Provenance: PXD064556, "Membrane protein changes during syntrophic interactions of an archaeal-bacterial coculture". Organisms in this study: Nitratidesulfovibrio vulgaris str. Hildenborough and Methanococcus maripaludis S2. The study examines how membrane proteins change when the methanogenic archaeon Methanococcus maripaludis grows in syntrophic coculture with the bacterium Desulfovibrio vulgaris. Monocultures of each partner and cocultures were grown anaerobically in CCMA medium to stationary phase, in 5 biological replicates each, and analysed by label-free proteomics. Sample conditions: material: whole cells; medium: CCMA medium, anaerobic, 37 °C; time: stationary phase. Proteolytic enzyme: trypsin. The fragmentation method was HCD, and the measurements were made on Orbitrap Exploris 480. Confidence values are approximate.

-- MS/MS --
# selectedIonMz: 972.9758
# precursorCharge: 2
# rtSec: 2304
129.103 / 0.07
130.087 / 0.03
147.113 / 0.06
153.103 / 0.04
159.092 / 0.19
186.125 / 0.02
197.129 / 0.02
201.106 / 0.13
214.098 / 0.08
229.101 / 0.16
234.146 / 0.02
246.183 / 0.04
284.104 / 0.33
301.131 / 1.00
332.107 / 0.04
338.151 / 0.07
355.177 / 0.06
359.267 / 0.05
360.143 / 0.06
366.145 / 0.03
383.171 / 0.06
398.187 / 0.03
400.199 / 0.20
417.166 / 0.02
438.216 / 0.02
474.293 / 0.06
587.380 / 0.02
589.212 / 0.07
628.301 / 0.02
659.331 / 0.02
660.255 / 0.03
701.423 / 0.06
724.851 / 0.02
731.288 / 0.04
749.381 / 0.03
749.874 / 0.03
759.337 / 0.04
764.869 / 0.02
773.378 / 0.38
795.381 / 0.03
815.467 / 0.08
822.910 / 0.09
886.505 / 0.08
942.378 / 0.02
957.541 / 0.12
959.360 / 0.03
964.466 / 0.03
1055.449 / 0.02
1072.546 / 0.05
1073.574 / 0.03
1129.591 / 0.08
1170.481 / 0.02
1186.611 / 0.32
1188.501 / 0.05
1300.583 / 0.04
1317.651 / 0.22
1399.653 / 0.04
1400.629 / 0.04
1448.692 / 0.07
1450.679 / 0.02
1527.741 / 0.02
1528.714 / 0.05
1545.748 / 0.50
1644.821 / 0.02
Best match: WNVPMMGGDAANNLDLVK (confidence 0.99)
PTMs: none
Molecular formula: C84H133N23O26S2
Precursor mass error: +7.0 ppm
Explained intensity: 84%
Bond coverage: 15 of 17
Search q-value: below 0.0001
Order taken from the database: W1-N2, G8-D9
Fragment annotation: b2+ = 301.131, y15+ = 1545.748, y15++ = 773.378, b2-NH3+ = 284.104, y12+ = 1186.611, y13+ = 1317.651, b3+ = 400.199, immonium W = 159.092, int(PM) = 229.101, int(PM-CO) = 201.106, y9+ = 957.541, y16++ = 822.910, y11+ = 1129.591, y7+ = 815.467, y8+ = 886.505, int(PMMGGD) = 589.212, y14+ = 1448.692, y1-H2O+ = 129.103, y4+ = 474.293, y1+ = 147.113, int(PMM) = 360.143, b3-NH3+ = 383.171, y6+ = 701.423, y3+ = 359.267, y15-NH3+ = 1528.714, y2+ = 246.183, b6+ = 759.337, y1-NH3+ = 130.087, p-NH3++ = 964.466, y5+ = 587.380, y13++ = 659.331, b5+ = 628.301, y14++ = 724.851, int(PMMG) = 417.166, y15-H2O+ = 1527.741, int(VP) = 197.129, y16+ = 1644.821, y15-NH3++ = 764.869